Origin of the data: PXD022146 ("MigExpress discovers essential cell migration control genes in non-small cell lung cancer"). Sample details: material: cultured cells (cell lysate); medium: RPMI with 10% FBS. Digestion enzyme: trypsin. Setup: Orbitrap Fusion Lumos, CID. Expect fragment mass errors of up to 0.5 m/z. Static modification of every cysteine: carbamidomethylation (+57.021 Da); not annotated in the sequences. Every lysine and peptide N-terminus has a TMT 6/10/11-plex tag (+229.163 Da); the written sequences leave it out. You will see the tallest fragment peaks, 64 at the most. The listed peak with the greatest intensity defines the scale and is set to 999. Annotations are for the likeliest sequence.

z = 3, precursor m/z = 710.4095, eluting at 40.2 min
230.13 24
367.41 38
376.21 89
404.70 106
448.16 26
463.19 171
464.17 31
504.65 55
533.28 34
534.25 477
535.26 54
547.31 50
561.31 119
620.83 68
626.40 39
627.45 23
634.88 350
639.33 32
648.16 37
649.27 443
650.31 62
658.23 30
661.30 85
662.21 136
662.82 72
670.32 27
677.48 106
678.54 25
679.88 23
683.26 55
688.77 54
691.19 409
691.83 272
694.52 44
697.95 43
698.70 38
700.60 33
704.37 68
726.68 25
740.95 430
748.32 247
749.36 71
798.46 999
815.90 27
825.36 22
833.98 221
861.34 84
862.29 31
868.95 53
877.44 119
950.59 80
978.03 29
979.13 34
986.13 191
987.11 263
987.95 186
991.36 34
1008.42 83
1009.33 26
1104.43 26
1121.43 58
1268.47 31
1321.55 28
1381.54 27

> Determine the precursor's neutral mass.
The neutral mass is 2128.207 Da, from (m/z − 1.00728) × 3.

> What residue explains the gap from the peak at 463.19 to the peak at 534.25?
The gap amounts to 71.06; the matching residue is alanine (A) at residue mass 71.04.

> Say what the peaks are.
* 376.21 = y1
* 463.19 = y2
* 534.25 = y3
* 649.27 = y4
* 748.32 = y5
* 861.34 = y6
* 1321.55 = y10
* 661.30 = y10++
* 404.70 = b5++
* 448.16 = b6++
* 1268.47 = b9
* 634.88 = b9++
* 1381.54 = b10
* 691.19 = b10++
* 740.95 = b11++
* 798.46 = b12++
* 833.98 = b13++
* 877.44 = b14++
* 561.31 = b8++ or y8++
* 1008.42 = b7 or y7
* 464.17 = y2 iso1
* 535.26 = y3 iso1
* 650.31 = y4 iso1
* 749.36 = y5 iso1
* 862.29 = y6 iso1

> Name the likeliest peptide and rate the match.
YSGRDSLIFLVDASK (confidence 99%)

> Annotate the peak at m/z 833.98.
m/z: 833.98 | Ion: b13++ | Description: the first 13 residues (YSGRDSLIFLVDA), charge 2+

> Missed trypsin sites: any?
Cleavage was missed after R4, for a total of 1.